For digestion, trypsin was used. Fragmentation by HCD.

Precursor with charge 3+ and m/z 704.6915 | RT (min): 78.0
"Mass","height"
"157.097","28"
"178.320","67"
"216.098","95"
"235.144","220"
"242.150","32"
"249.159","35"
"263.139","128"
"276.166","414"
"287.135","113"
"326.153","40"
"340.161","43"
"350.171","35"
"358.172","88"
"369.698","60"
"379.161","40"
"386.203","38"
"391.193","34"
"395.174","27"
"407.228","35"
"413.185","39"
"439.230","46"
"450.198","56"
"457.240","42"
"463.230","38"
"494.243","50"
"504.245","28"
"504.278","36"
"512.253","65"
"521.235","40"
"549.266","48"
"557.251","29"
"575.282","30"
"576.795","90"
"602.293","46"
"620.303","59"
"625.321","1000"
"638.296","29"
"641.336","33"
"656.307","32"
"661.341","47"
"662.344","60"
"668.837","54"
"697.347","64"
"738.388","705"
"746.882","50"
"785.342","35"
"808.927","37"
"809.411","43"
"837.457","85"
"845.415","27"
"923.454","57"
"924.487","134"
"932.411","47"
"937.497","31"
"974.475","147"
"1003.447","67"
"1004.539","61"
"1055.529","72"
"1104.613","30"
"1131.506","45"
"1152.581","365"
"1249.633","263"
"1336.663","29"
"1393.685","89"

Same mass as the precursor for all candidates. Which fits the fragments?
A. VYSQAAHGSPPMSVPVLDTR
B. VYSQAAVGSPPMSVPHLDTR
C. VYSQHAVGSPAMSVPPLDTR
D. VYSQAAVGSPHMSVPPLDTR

B
Matched b and y fragment ions: 8 for A, 22 for B, 6 for C and 16 for D.

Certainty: 0.99
Fragment assignments:
157.097,int VG
216.098,int SQ
235.144,a2+
242.150,int AAV
263.139,b2+
276.166,y2+
287.135,int SQA
326.153,int PPM
350.171,b3+
358.172,int SQAA
369.698,y6++
379.161,int YSQ
391.193,y3+
413.185,int SPPM
450.198,int YSQA
463.230,int PHLD
504.278,y4+
512.253,int PPMSV
549.266,b5+
576.795,y10++
602.293,b6-H2O+
620.303,b6+
625.321,y11++
641.336,y5+
668.837,y12++
697.347,y13++
738.388,y6+
746.882,y14++
809.411,y16-NH3++
837.457,y7+
845.415,b9-H2O+
924.487,y8+
1055.529,y9+
1152.581,y10+
1249.633,y11+
1336.663,y12+
1393.685,y13+